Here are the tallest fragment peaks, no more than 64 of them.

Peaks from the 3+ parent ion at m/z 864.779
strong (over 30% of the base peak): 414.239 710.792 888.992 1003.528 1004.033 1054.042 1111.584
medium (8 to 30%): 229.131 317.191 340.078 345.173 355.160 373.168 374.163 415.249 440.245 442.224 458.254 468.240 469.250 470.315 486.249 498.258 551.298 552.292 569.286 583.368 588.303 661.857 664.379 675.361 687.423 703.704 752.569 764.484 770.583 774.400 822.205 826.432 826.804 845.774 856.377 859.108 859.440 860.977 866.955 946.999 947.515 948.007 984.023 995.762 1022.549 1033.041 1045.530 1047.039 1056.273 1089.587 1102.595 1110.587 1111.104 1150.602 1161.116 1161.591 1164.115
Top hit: unknown

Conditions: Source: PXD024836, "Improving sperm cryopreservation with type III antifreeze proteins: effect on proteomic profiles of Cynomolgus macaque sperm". Protease: trypsin. Source instrument: timsTOF Pro.